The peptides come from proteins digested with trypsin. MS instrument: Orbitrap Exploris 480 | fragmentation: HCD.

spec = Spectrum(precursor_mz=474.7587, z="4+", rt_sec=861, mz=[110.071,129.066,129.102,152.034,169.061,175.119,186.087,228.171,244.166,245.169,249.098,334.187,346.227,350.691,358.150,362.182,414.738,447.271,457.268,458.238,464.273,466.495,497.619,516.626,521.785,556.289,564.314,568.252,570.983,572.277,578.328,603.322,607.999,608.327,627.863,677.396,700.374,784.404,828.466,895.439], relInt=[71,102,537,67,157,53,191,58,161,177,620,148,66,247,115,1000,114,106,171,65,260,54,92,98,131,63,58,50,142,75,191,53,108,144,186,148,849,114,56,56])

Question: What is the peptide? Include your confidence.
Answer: GQYGHVVIDVKPNERGK - firm

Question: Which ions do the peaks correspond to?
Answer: imm(H) (110.071), y1-H2O (129.102), b2-NH3 (169.061), b2 (186.087), VK internal (228.171), y6²⁺ (350.691), YGH internal (358.150), b7-H2O²⁺ (362.182), y7²⁺ (414.738), y8²⁺ (464.273), y13³⁺ (497.619), y14³⁺ (516.626), y9²⁺ (521.785), y15³⁺ (570.983), y10²⁺ (578.328), y5 (603.322), y11²⁺ (627.863), y12²⁺ (677.396), y6 (700.374), y7 (828.466)